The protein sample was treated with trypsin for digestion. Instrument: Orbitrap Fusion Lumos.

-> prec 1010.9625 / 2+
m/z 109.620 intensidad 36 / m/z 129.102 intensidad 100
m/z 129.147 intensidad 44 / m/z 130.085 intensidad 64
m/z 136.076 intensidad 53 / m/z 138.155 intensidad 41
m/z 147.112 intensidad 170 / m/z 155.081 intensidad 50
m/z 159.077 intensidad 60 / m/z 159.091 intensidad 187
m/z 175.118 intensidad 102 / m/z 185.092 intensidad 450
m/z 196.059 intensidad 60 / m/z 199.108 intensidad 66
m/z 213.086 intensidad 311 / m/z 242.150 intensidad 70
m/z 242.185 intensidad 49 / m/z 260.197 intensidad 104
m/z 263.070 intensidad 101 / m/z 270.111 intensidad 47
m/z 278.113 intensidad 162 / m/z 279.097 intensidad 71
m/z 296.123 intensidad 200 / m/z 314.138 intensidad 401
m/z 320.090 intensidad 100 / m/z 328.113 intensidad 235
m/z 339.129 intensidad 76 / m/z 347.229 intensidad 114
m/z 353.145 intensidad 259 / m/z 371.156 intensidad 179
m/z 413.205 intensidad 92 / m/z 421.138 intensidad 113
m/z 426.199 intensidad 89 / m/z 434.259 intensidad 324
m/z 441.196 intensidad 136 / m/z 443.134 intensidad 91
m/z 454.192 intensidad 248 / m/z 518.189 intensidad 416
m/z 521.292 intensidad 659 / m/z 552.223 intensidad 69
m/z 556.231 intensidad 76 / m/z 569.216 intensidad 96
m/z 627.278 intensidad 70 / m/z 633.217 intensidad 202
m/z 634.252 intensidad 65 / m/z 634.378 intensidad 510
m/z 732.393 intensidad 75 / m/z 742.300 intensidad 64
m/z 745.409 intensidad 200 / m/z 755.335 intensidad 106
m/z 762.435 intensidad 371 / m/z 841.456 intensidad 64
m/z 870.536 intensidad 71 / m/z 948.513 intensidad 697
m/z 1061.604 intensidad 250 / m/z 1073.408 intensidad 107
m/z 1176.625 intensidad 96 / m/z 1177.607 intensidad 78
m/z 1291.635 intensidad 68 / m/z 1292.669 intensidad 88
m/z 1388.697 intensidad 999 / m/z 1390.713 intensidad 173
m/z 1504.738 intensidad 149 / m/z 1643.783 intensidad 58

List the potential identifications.
DPTGM(+15.99)DPDDIWQLSSSLK (very high)

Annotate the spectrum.
y1-H2O 129.102, y1-NH3 130.085, y1 147.112, internal TG 159.077, immonium W 159.091, a2 185.092, internal PT 199.108, b2 213.086, internal QL 242.150, y2-H2O 242.185, y2 260.197, internal M(+15.99)D 263.070, b3-H2O 296.123, b3 314.138, internal GM(+15.99)D 320.090, internal DPD 328.113, y3 347.229, b4-H2O 353.145, b4 371.156, internal TGM(+15.99)D 421.138, y4 434.259, internal PDDI 441.196, b5-CH4SO 454.192, b5 518.189, y5 521.292, b6-CH4SO 569.216, internal PDDIW 627.278, b6 633.217, y6 634.378, y7-NH3 745.409, internal PDDIWQ 755.335, y7 762.435, y8 948.513, y9 1061.604, b10 1073.408, y10 1176.625, y12 1388.697, y15-CH4SO 1643.783

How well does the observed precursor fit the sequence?
theoretical_mz=1010.9620; error=+0.5 ppm.

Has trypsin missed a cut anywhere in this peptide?
No missed cleavages.